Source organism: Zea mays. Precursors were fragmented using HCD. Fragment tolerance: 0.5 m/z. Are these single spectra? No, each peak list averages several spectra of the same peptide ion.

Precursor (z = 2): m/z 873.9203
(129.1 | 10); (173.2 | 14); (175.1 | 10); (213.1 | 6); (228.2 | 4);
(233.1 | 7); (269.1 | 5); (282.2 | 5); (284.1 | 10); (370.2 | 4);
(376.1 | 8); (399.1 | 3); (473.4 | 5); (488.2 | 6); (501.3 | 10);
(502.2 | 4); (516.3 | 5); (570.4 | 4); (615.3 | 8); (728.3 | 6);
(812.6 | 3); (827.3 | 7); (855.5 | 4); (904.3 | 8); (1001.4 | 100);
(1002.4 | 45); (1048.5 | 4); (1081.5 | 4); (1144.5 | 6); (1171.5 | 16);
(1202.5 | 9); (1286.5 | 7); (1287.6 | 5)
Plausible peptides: {"TVFLDGLPPSWDEDR": "good, 90%"}
Elemental formula: C79H115N19O26 | Explained intensity: 67% | Backbone bonds with an ion: 5 of 14 | Order not fixed by the main ion series: T1-L4, G6-L7, P9-D14
What each peak is: 1001.4 [y8] | 1002.4 [y8 isotope] | 1171.5 [y10] | 173.2 [a2] | 501.3 [y8 2+] | 175.1 [y1] | 904.3 [y7] | 615.3 [b6-H2O] | 1286.5 [y11] | 728.3 [b7-H2O] | 516.3 [y4-H2O] | 1287.6 [y11 isotope]